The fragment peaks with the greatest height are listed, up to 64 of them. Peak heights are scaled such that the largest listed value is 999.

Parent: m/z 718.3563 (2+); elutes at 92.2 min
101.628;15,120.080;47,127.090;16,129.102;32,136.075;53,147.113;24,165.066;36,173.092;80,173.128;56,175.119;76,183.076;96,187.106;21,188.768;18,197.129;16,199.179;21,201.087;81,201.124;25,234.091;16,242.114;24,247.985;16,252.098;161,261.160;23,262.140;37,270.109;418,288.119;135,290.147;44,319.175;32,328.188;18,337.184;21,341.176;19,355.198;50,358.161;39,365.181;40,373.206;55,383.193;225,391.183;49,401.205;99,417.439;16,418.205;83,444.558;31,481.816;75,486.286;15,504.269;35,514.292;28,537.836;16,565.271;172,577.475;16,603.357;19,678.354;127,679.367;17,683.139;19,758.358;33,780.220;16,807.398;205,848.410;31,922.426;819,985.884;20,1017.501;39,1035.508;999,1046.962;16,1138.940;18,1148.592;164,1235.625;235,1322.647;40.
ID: [+42.0106]-ASSIIDELFQDR
Reliability: near certain, 99%
Other candidates: none close
Modifications: acetylation on the N-terminus; Molecular formula: C62H98N16O23; Precursor error: -0.7 ppm; Intensity explained: 80%; Cleavages seen: 11 of 11; Source protein: Clusterin (CLU, P10909); Location: 183-194; Neutral mass: 1434.698 Da; Residues the ladder does not order: none
Fragment annotation:
m/z 175.119: y1
m/z 290.147: y2
m/z 418.205: y3
m/z 565.271: y4
m/z 678.354: y5
m/z 807.398: y6
m/z 922.426: y7
m/z 1035.508: y8
m/z 1148.592: y9
m/z 1235.625: y10
m/z 1322.647: y11
m/z 201.087: b2
m/z 288.119: b3
m/z 401.205: b4
m/z 514.292: b5
m/z 758.358: b7
m/z 1017.501: y8-H2O
m/z 183.076: b2-H2O
m/z 270.109: b3-H2O
m/z 383.193: b4-H2O
m/z 173.092: a2
m/z 373.206: a4
m/z 173.128: internal-SI-CO
m/z 201.124: internal-SI
m/z 261.160: internal-LF
m/z 358.161: internal-IDE
m/z 120.080: Imm-F

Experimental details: In terms of species, the sample is from Homo sapiens. Enzyme: trypsin. Peptides were fragmented with HCD.